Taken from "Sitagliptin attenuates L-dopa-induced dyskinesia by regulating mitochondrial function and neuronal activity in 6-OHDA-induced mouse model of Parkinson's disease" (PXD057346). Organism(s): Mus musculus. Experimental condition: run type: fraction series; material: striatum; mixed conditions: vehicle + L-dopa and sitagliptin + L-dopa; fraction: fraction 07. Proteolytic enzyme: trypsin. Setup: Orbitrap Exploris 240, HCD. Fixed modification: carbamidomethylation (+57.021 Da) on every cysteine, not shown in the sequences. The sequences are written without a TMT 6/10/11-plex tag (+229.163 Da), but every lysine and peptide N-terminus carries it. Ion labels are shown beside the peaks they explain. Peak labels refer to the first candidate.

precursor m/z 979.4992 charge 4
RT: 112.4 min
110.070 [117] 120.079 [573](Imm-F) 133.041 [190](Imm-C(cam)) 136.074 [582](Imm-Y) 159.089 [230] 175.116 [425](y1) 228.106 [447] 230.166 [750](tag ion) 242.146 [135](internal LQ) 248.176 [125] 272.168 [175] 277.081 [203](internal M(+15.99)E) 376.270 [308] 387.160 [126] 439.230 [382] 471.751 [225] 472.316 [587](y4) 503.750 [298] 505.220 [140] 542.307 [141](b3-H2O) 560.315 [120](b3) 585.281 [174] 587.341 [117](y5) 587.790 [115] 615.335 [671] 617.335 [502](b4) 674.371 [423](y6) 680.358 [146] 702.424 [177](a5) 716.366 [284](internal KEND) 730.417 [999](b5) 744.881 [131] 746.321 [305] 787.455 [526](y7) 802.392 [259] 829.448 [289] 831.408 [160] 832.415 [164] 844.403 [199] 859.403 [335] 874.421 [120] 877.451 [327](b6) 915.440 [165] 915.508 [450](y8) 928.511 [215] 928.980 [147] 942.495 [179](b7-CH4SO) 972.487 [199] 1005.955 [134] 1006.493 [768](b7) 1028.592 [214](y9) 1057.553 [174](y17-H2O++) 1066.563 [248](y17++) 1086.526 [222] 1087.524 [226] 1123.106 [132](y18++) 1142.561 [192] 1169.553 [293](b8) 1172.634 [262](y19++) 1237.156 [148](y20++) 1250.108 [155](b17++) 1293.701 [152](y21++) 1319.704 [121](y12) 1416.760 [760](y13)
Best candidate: QTTGLM(+15.99)EYCLEVIKENDPSGFLQISDALIR (prob. 0.99)
Formula: C166[13C]8H282N40[15N]2O55S2; Matched intensity: 61%; Cleavages seen: 20 of 29; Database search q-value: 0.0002; Source protein: E3 ubiquitin-protein ligase TRIM9 (Trim9, Q8C7M3); Protein positions: 362-391; Species: Mus musculus; Observed mass: 3913.968 Da